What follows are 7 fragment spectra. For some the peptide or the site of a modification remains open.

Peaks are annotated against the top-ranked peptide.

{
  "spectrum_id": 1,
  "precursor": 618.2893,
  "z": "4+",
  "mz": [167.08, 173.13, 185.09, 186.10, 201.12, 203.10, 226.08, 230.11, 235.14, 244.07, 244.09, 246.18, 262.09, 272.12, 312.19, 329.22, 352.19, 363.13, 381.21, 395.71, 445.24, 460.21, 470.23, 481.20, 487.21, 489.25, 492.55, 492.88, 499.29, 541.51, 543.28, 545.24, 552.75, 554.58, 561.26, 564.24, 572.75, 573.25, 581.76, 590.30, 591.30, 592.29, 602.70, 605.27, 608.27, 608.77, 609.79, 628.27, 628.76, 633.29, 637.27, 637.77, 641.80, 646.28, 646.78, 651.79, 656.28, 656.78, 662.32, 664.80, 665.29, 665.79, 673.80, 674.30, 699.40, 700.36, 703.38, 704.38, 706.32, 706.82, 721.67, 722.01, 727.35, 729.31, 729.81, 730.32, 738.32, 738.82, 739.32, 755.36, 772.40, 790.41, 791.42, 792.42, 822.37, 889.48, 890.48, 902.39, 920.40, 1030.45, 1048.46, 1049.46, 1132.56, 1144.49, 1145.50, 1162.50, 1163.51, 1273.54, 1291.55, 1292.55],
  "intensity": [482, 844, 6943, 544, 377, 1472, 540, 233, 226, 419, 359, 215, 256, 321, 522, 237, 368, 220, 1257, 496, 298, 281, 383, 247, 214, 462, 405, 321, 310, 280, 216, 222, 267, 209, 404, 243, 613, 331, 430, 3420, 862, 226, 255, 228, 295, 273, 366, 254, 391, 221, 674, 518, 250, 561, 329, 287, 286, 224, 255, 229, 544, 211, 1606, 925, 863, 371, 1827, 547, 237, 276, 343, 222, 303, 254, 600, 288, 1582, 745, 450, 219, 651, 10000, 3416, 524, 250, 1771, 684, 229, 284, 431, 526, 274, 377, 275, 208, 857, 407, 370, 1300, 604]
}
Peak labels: none
Proposed sequence: unassigned

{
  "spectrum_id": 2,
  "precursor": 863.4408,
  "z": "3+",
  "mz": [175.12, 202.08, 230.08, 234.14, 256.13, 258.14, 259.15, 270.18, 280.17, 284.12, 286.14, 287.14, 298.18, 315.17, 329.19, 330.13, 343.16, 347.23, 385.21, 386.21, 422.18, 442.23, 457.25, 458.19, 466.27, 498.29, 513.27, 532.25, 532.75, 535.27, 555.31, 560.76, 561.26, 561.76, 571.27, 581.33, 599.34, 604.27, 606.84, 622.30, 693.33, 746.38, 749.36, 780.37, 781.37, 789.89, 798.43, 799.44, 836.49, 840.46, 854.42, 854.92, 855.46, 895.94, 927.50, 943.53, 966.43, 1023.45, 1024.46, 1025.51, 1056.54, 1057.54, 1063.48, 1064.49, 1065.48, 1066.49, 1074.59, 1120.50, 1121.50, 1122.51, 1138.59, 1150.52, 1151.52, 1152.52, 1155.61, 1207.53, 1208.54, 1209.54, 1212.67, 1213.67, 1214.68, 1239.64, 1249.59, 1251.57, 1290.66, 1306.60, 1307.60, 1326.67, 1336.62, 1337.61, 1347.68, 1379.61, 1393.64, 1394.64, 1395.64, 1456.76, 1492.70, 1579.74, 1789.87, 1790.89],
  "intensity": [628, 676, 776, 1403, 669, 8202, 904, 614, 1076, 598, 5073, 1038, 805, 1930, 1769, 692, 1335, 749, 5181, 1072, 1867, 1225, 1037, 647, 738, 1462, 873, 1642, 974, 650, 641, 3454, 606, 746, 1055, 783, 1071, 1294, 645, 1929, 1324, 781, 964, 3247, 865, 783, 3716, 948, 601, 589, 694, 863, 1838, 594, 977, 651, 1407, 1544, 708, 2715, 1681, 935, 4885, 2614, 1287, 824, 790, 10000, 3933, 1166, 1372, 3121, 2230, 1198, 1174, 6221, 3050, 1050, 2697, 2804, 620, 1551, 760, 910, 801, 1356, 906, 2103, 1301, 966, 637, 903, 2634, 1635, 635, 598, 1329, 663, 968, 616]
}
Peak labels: none
Proposed sequence: unassigned

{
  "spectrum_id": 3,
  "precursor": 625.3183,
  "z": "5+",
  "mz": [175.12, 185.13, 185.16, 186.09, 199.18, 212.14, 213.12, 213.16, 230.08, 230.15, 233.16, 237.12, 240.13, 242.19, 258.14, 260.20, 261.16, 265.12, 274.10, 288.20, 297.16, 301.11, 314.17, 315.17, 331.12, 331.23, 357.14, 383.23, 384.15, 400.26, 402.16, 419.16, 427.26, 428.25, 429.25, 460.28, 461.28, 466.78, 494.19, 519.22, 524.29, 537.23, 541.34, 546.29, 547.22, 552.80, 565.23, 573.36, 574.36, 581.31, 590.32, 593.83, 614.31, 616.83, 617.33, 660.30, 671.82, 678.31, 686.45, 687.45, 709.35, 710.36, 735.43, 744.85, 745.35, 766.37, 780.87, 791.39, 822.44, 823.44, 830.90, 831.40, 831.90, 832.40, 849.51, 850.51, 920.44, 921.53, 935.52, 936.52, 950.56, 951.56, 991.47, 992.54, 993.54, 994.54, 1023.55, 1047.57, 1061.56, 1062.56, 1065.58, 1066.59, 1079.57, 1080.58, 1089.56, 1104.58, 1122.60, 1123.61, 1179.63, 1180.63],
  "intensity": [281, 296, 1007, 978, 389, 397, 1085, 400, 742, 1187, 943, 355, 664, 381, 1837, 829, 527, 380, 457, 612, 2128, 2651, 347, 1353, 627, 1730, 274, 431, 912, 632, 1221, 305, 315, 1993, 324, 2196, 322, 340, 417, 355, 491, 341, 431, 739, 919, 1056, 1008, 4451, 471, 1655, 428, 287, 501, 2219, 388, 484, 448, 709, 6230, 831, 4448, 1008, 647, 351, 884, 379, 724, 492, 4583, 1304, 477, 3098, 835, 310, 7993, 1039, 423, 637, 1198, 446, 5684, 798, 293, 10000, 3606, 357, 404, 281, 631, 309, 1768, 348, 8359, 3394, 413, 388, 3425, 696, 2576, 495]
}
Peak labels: none
Proposed sequence: no confident match

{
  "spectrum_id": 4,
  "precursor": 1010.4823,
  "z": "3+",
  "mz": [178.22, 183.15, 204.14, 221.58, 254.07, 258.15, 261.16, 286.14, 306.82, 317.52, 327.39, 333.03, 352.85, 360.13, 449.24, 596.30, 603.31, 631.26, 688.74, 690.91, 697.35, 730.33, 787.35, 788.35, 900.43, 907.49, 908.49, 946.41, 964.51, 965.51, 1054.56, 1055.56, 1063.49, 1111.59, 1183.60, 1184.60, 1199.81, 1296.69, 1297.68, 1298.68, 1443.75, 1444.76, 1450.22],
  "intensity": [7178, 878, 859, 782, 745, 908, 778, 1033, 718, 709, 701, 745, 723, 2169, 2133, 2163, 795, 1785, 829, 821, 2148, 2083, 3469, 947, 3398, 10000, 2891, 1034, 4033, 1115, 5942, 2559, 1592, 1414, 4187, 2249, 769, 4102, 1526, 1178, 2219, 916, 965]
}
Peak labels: none
Proposed sequence: no peptide assigned

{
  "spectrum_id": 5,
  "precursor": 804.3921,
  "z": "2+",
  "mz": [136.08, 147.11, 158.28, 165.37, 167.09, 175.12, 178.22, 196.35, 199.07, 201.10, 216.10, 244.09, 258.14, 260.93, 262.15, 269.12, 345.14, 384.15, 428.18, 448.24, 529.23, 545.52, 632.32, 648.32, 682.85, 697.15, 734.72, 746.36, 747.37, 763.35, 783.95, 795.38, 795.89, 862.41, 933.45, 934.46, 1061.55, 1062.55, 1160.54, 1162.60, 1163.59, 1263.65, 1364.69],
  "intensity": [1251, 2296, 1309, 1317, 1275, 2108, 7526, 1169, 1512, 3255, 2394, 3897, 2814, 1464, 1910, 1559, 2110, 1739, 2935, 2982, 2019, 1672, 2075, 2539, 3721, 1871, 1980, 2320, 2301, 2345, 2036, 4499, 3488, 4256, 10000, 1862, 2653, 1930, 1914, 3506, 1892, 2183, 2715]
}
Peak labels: none
Proposed sequence: no peptide assigned

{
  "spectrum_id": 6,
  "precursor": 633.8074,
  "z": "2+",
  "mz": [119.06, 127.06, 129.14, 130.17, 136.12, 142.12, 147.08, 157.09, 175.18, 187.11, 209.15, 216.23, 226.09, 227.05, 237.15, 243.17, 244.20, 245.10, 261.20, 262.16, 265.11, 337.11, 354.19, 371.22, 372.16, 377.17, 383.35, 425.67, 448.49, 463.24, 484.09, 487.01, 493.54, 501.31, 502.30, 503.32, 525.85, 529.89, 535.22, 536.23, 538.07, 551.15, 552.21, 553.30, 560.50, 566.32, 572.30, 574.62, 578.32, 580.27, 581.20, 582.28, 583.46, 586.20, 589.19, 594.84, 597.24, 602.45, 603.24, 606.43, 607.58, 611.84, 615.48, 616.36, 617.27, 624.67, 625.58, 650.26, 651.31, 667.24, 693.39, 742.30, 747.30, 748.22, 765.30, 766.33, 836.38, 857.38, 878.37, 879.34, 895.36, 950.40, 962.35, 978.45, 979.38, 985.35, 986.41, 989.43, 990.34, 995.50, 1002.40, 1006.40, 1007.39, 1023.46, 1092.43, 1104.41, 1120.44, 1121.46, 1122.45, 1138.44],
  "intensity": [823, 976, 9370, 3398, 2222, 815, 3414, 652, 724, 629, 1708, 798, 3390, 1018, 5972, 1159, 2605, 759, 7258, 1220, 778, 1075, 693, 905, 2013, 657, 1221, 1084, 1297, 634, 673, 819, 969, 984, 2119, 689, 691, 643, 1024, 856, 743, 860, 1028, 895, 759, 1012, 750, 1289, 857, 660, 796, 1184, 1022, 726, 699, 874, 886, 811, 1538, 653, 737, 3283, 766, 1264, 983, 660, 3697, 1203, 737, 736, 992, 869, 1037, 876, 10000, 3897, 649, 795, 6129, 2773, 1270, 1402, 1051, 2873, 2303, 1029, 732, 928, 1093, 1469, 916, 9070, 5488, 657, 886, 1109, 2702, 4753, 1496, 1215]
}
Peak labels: 129.14 y1-H2O+, 147.08 y1+, 243.17 y2-NH3+, 354.19 b2-H2O+, 371.22 y3-H2O+, 372.16 b2+ or y3-NH3+, 502.30 y4+, 503.32 y4+ isotope, 615.48 y5+, 667.24 b5-H3PO4+, 747.30 b5-H2O+, 765.30 b5+, 766.33 b5+ isotope, 878.37 b6+, 879.34 b6+ isotope, 895.36 y7+, 989.43 b7-H2O+, 990.34 b7-NH3+, 1120.44 b8+, 1121.46 y8-NH3+, 1122.45 y8-NH3+ isotope, 1138.44 y8+
Proposed sequence: KY(+79.97)S(+79.97)LLLQ(+0.98)IK
Estimated probability: 0.98
Explained intensity: 35%
Cleavages seen: 6 of 8
Order taken from the database: S3-L4, Q7-I8

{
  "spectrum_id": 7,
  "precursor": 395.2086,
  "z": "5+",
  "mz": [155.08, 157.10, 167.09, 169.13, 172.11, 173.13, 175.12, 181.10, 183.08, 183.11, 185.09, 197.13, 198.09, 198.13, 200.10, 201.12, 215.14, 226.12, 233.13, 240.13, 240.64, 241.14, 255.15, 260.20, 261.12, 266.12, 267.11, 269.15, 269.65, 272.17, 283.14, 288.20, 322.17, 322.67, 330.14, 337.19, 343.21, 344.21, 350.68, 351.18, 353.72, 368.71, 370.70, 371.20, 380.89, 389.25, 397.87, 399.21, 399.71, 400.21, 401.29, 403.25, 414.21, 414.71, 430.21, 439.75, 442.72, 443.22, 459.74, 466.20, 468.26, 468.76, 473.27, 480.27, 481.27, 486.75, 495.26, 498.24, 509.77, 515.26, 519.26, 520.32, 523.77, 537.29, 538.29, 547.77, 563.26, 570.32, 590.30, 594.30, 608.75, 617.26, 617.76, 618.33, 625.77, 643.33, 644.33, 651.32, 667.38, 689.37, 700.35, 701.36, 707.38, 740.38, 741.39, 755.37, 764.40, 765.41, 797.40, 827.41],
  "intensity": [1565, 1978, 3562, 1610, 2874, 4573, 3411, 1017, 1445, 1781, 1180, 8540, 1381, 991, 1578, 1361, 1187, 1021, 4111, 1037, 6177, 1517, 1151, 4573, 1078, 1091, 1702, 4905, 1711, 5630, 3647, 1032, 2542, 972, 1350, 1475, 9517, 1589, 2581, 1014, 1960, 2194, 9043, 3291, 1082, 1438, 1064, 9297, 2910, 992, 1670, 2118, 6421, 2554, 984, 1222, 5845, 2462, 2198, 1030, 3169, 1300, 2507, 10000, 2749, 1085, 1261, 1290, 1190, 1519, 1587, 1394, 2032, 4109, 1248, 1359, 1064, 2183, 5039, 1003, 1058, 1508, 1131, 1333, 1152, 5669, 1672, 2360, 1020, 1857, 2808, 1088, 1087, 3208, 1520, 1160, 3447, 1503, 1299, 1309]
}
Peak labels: none
Proposed sequence: no confident match

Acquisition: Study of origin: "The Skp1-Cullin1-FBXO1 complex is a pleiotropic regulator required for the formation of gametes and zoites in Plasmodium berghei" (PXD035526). The sample was taken from Plasmodium berghei anka. The study examines the role of the SKP1/Cullin1/FBXO1 E3 ubiquitin ligase complex across Plasmodium berghei development. These runs are anti-HA co-immunoprecipitations of HA-tagged complex components (for example RBX1, SKP1, FBXO1, FBXL2, CDPK1) from purified gametocytes or ookinetes, compared with untagged wild-type controls, to identify interacting proteins. Fragment m/z values are accurate only to about 0.5.